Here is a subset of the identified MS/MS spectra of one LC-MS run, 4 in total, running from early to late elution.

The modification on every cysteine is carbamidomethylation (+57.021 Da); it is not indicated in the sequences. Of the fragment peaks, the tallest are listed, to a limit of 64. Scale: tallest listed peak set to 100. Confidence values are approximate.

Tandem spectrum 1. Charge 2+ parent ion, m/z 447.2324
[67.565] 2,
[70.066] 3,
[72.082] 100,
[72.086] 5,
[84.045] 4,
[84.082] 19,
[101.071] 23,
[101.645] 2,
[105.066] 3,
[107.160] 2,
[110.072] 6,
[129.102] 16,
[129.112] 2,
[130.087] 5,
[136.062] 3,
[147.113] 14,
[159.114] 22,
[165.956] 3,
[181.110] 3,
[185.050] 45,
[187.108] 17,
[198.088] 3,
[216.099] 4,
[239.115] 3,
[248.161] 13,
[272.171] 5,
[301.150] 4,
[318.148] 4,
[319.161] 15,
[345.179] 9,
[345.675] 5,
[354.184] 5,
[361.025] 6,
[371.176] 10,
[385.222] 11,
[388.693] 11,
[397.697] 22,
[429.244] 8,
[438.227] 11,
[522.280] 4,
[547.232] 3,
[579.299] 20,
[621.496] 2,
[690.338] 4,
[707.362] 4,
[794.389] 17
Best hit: VSQGHHTK
Confidence in the match: 99%
Theoretical neutral mass: 892.4515 Da
Precursor mass error: -1.4 ppm
Matched intensity: 74%
Bonds covered: 7 of 7
Explained peaks:
[67.565] 2 "n/a",
[70.066] 3 "n/a",
[72.082] 100 "immonium V",
[72.086] 5 "n/a",
[84.045] 4 "immonium Q-NH3",
[84.082] 19 "immonium K-NH3",
[101.071] 23 "immonium Q",
[101.645] 2 "n/a",
[105.066] 3 "n/a",
[107.160] 2 "n/a",
[110.072] 6 "immonium H",
[129.102] 16 "y1-H2O",
[129.112] 2 "n/a",
[130.087] 5 "y1-NH3",
[136.062] 3 "n/a",
[147.113] 14 "y1",
[159.114] 22 "a2",
[165.956] 3 "n/a",
[181.110] 3 "n/a",
[185.050] 45 "n/a",
[187.108] 17 "b2",
[198.088] 3 "internal SQ-H2O",
[216.099] 4 "internal SQ",
[239.115] 3 "internal HT",
[248.161] 13 "y2",
[272.171] 5 "n/a",
[301.150] 4 "n/a",
[318.148] 4 "n/a",
[319.161] 15 "n/a",
[345.179] 9 "y6-H2O(2+)",
[345.675] 5 "y6-NH3(2+)",
[354.184] 5 "y6(2+)",
[361.025] 6 "n/a",
[371.176] 10 "n/a",
[385.222] 11 "y3",
[388.693] 11 "y7-H2O(2+)",
[397.697] 22 "y7(2+)",
[429.244] 8 "n/a",
[438.227] 11 "precursor-H2O(2+)",
[522.280] 4 "y4",
[547.232] 3 "n/a",
[579.299] 20 "y5",
[621.496] 2 "n/a",
[690.338] 4 "y6-NH3",
[707.362] 4 "y6",
[794.389] 17 "y7"

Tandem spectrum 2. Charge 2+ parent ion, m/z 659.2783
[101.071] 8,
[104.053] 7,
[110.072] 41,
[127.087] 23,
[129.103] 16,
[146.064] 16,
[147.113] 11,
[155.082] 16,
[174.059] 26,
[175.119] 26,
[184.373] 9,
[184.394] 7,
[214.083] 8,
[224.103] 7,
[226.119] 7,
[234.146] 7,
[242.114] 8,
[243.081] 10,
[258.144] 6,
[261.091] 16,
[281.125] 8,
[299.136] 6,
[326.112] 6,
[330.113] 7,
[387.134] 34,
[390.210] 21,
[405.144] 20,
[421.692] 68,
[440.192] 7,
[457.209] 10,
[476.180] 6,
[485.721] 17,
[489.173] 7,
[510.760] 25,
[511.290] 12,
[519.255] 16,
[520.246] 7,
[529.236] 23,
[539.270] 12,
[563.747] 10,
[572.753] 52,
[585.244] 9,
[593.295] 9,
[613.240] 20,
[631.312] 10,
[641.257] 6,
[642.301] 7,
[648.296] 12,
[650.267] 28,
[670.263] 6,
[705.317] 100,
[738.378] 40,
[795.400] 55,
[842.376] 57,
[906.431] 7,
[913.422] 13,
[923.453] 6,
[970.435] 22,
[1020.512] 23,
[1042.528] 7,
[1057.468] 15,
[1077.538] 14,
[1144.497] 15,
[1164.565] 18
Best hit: (ac)-MSSGAHGEEGSAR
Confidence in the match: 99%
Theoretical neutral mass: 1316.5415 Da
Precursor mass error: +0.4 ppm
Matched intensity: 60%
Bonds covered: 10 of 12
Explained peaks:
[101.071] 8 "n/a",
[104.053] 7 "immonium M",
[110.072] 41 "immonium H",
[127.087] 23 "n/a",
[129.103] 16 "n/a",
[146.064] 16 "a1",
[147.113] 11 "n/a",
[155.082] 16 "n/a",
[174.059] 26 "b1",
[175.119] 26 "y1",
[184.373] 9 "n/a",
[184.394] 7 "n/a",
[214.083] 8 "n/a",
[224.103] 7 "n/a",
[226.119] 7 "n/a",
[234.146] 7 "n/a",
[242.114] 8 "n/a",
[243.081] 10 "b2-H2O",
[258.144] 6 "n/a",
[261.091] 16 "b2",
[281.125] 8 "n/a",
[299.136] 6 "n/a",
[326.112] 6 "n/a",
[330.113] 7 "b3-H2O",
[387.134] 34 "b4-H2O",
[390.210] 21 "y4",
[405.144] 20 "b4",
[421.692] 68 "y8(2+)",
[440.192] 7 "n/a",
[457.209] 10 "y9(2+)",
[476.180] 6 "b5",
[485.721] 17 "y10(2+)",
[489.173] 7 "n/a",
[510.760] 25 "n/a",
[511.290] 12 "n/a",
[519.255] 16 "y5",
[520.246] 7 "n/a",
[529.236] 23 "y11(2+)",
[539.270] 12 "n/a",
[563.747] 10 "y12-H2O(2+)",
[572.753] 52 "y12(2+)",
[585.244] 9 "a6",
[593.295] 9 "n/a",
[613.240] 20 "b6",
[631.312] 10 "n/a",
[641.257] 6 "n/a",
[642.301] 7 "n/a",
[648.296] 12 "y6",
[650.267] 28 "n/a",
[670.263] 6 "b7",
[705.317] 100 "y7",
[738.378] 40 "n/a",
[795.400] 55 "n/a",
[842.376] 57 "y8",
[906.431] 7 "n/a",
[913.422] 13 "y9",
[923.453] 6 "n/a",
[970.435] 22 "y10",
[1020.512] 23 "n/a",
[1042.528] 7 "n/a",
[1057.468] 15 "y11",
[1077.538] 14 "n/a",
[1144.497] 15 "y12",
[1164.565] 18 "n/a"

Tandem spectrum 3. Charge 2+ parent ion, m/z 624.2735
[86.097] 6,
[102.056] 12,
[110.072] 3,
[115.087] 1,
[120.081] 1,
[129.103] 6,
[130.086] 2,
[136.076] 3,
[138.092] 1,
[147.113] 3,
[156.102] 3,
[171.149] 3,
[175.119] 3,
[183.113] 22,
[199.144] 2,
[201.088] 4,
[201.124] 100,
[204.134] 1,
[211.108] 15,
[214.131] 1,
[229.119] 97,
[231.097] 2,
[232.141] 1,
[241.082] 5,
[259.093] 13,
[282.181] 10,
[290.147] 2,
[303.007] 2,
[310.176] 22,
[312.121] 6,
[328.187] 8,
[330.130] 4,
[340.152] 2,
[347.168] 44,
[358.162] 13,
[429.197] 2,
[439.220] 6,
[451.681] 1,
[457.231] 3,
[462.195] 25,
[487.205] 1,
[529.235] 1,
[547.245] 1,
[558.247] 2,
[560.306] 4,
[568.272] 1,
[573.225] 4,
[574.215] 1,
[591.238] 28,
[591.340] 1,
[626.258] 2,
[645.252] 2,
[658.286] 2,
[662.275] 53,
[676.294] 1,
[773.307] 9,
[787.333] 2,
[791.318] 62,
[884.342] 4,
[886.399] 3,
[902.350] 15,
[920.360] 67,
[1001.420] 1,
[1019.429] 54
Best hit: EVVEEAEN(deam)GRD
Confidence in the match: 99%
Theoretical neutral mass: 1246.5313 Da
Precursor mass error: +0.9 ppm
Matched intensity: 88%
Bonds covered: 8 of 10
Explained peaks:
[86.097] 6 "n/a",
[102.056] 12 "a1",
[110.072] 3 "n/a",
[115.087] 1 "n/a",
[120.081] 1 "n/a",
[129.103] 6 "n/a",
[130.086] 2 "n/a",
[136.076] 3 "n/a",
[138.092] 1 "n/a",
[147.113] 3 "n/a",
[156.102] 3 "n/a",
[171.149] 3 "internal VV-CO",
[175.119] 3 "n/a",
[183.113] 22 "n/a",
[199.144] 2 "internal VV",
[201.088] 4 "internal EA",
[201.124] 100 "a2",
[204.134] 1 "n/a",
[211.108] 15 "b2-H2O",
[214.131] 1 "internal GR",
[229.119] 97 "b2",
[231.097] 2 "internal EE-CO",
[232.141] 1 "n/a",
[241.082] 5 "internal EE-H2O",
[259.093] 13 "internal EE",
[282.181] 10 "n/a",
[290.147] 2 "y2",
[303.007] 2 "n/a",
[310.176] 22 "b3-H2O",
[312.121] 6 "internal EEA-H2O",
[328.187] 8 "b3",
[330.130] 4 "internal EEA",
[340.152] 2 "internal VEE-H2O",
[347.168] 44 "y3",
[358.162] 13 "internal VEE",
[429.197] 2 "internal VEEA",
[439.220] 6 "b4-H2O",
[451.681] 1 "y8-H2O(2+)",
[457.231] 3 "b4",
[462.195] 25 "y4",
[487.205] 1 "n/a",
[529.235] 1 "n/a",
[547.245] 1 "n/a",
[558.247] 2 "n/a",
[560.306] 4 "n/a",
[568.272] 1 "n/a",
[573.225] 4 "y5-H2O",
[574.215] 1 "y5-NH3",
[591.238] 28 "y5",
[591.340] 1 "n/a",
[626.258] 2 "n/a",
[645.252] 2 "y6-NH3",
[658.286] 2 "n/a",
[662.275] 53 "y6",
[676.294] 1 "n/a",
[773.307] 9 "y7-H2O",
[787.333] 2 "n/a",
[791.318] 62 "y7",
[884.342] 4 "n/a",
[886.399] 3 "n/a",
[902.350] 15 "y8-H2O",
[920.360] 67 "y8",
[1001.420] 1 "y9-H2O",
[1019.429] 54 "y9"

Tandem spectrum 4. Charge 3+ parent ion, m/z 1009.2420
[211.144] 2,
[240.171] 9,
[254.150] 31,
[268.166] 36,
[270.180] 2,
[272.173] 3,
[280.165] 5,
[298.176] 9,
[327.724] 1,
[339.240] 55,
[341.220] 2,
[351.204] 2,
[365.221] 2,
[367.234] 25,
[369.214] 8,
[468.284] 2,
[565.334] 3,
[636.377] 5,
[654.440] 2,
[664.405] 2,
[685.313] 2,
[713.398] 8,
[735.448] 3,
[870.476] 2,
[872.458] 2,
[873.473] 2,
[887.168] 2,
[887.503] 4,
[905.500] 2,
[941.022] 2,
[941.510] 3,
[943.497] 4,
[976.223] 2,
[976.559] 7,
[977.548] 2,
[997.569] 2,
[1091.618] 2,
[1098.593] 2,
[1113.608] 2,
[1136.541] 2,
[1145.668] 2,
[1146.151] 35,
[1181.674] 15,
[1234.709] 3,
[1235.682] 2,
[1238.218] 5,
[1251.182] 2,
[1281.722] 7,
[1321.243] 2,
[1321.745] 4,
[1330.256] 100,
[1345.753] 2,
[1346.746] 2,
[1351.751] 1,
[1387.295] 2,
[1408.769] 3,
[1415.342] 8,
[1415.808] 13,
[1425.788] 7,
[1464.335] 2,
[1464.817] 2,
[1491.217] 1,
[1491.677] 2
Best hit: VPGLPSLAPSLLAAALEGPYPVEEIRLPR
Confidence in the match: 90%
Theoretical neutral mass: 3024.7012 Da
Precursor mass error: +1.0 ppm
Matched intensity: 80%
Bonds covered: 14 of 28
Explained peaks:
[211.144] 2 "internal LP",
[240.171] 9 "n/a",
[254.150] 31 "b3",
[268.166] 36 "internal PGL",
[270.180] 2 "n/a",
[272.173] 3 "y2",
[280.165] 5 "internal LPS-H2O",
[298.176] 9 "internal LPS",
[327.724] 1 "y5(2+)",
[339.240] 55 "a4",
[341.220] 2 "n/a",
[351.204] 2 "n/a",
[365.221] 2 "internal PGLP",
[367.234] 25 "b4",
[369.214] 8 "internal PSLA",
[468.284] 2 "n/a",
[565.334] 3 "internal PGLPSL",
[636.377] 5 "n/a",
[654.440] 2 "y5",
[664.405] 2 "b7",
[685.313] 2 "n/a",
[713.398] 8 "y12(2+)",
[735.448] 3 "b8",
[870.476] 2 "n/a",
[872.458] 2 "n/a",
[873.473] 2 "n/a",
[887.168] 2 "n/a",
[887.503] 4 "n/a",
[905.500] 2 "y16(2+)",
[941.022] 2 "y17(2+)",
[941.510] 3 "n/a",
[943.497] 4 "n/a",
[976.223] 2 "y28(3+)",
[976.559] 7 "n/a",
[977.548] 2 "n/a",
[997.569] 2 "y18(2+)",
[1091.618] 2 "y9-NH3",
[1098.593] 2 "n/a",
[1113.608] 2 "n/a",
[1136.541] 2 "n/a",
[1145.668] 2 "n/a",
[1146.151] 35 "y21(2+)",
[1181.674] 15 "y22(2+)",
[1234.709] 3 "n/a",
[1235.682] 2 "n/a",
[1238.218] 5 "y23(2+)",
[1251.182] 2 "n/a",
[1281.722] 7 "y24(2+)",
[1321.243] 2 "b26(2+)",
[1321.745] 4 "y25-NH3(2+)",
[1330.256] 100 "y25(2+)",
[1345.753] 2 "n/a",
[1346.746] 2 "n/a",
[1351.751] 1 "y11-NH3",
[1387.295] 2 "n/a",
[1408.769] 3 "y12-NH3",
[1415.342] 8 "n/a",
[1415.808] 13 "n/a",
[1425.788] 7 "y12",
[1464.335] 2 "n/a",
[1464.817] 2 "n/a",
[1491.217] 1 "n/a",
[1491.677] 2 "n/a"

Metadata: Sample origin: Homo sapiens. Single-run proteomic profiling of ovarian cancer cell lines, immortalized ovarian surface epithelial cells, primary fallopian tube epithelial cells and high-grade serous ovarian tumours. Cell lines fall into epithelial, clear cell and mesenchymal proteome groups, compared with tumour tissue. The sample: material: high-grade serous ovarian tumour tissue; clinical group: high-grade serous ovarian cancer. Method used for fragmentation: HCD.